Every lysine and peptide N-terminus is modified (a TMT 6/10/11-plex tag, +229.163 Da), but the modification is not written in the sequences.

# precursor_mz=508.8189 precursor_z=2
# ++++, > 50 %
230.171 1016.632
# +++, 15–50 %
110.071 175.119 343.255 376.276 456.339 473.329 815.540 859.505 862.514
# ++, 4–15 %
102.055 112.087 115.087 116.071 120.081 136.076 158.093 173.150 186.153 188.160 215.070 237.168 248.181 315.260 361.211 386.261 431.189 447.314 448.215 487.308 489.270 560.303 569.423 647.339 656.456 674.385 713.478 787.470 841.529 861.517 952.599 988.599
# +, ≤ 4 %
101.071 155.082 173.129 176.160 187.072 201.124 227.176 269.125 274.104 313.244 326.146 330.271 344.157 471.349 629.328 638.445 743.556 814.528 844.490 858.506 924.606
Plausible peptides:
* LLLSGER (95%)
Calculated monoisotopic mass: 1015.6229 Da
Error: +0.4 ppm
Matched intensity: 52%
Bonds covered: 6 of 6
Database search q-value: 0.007
Residues the ladder does not order: none
Annotated peaks: cleaved tag at 230.171, p at 1016.632, y1 at 175.119, b1 at 343.255, b2 at 456.339, a1 at 315.260, y1-NH3 at 158.093, b3 at 569.423, y6 at 674.385, Imm-E at 102.055, Imm-R-NH3 at 112.087, y4-NH3 at 431.189, b4 at 656.456, b5 at 713.478, y4 at 448.215, y3-NH3 at 344.157, SGE internal at 274.104, b4-H2O at 638.445

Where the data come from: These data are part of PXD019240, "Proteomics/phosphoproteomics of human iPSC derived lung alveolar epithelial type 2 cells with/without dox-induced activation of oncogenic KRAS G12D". Biological source: Homo sapiens. The sample: strain: iPSC line with NKX2-1 GFP and SFTPC tdTomato reporters; material: iPSC-derived alveolar epithelial type 2 cells; genotype: doxycycline-inducible KRAS G12D in AAVS1; extract: whole proteome; tmt mix: doxycycline vs vehicle. The protein sample was treated with trypsin for digestion. Instrument: Q Exactive HF-X. Note that fragments of known charge are reported as if singly charged.